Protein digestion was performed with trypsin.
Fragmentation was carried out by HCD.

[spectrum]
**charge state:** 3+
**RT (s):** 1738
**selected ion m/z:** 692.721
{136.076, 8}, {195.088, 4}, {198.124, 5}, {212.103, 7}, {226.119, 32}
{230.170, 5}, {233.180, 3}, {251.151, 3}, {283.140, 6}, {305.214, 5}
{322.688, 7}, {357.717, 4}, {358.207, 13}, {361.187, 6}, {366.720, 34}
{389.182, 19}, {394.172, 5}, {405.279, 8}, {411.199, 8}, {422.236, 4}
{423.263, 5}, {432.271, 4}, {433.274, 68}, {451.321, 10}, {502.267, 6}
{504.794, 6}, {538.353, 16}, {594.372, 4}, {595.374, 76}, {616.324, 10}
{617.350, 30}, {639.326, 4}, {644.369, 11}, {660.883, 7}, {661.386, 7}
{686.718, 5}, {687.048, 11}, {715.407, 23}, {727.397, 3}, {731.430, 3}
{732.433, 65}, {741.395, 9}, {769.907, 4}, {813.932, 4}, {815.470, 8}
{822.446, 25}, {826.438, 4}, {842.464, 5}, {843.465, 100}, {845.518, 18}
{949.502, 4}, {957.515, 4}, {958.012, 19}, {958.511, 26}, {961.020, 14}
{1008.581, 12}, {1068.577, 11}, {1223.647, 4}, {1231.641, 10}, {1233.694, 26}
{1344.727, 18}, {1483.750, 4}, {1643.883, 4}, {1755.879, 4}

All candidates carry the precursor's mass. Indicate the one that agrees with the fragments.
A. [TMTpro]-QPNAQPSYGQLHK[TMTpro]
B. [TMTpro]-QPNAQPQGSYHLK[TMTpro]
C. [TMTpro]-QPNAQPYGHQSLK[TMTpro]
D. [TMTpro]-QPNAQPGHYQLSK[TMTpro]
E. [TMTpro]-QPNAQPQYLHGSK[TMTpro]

E; [TMTpro]-QPNAQPQYLHGSK[TMTpro]. Ion matches (b and y): 9 for A, 12 for B, 9 for C, 11 for D and 22 for E.

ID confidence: high
Peak annotations:
451.321 → y1
538.353 → y2
595.374 → y3
732.433 → y4
366.720 → y4^2
845.518 → y5
423.263 → y5^2
1008.581 → y6
504.794 → y6^2
1233.694 → y8
617.350 → y8^2
1643.883 → y12
822.446 → y12^2
433.274 → b1
644.369 → b3
715.407 → b4
843.465 → b5
1068.577 → b7
1231.641 → b8
1344.727 → b9
741.395 → b10^2
769.907 → b11^2
357.717 → y4-H2O^2
358.207 → y4-NH3^2
813.932 → y12-NH3^2
826.438 → b5-NH3
405.279 → a1
815.470 → a5
686.718 → p-H2O^3
687.048 → p-NH3^3
195.088 → int. HG
198.124 → int. QP-CO
212.103 → int. PN
226.119 → int. QP
251.151 → int. LH
283.140 → int. PNA
389.182 → int. PQY
411.199 → int. PNAQ
502.267 → int. PQYL
639.326 → int. PQYLH
136.076 → imm Y
305.214 → intact tag